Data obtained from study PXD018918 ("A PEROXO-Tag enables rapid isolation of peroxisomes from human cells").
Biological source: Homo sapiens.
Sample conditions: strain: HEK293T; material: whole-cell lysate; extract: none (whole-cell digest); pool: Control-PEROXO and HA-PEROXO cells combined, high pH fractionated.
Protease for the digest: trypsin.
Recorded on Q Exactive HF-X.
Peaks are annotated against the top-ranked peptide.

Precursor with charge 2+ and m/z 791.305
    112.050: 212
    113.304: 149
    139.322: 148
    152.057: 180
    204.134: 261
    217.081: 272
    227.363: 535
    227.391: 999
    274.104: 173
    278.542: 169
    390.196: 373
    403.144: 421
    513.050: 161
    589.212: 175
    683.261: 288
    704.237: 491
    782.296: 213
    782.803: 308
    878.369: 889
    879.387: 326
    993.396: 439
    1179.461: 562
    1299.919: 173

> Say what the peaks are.
204.13: y2
217.08: b2
274.10: b3
390.20: y4
403.14: b4
589.21: b6
683.26: y13^2
704.24: b7
782.30: parent-H2O^2
782.80: parent-H2O^2+i
878.37: y8
993.40: y9
1179.46: y11

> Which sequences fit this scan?
TDGEGEDPEC[Methylthio]LGEGK, probability 0.99

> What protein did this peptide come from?
Immunity-related GTPase family Q protein (IRGQ, Q8WZA9), residues 331 to 345.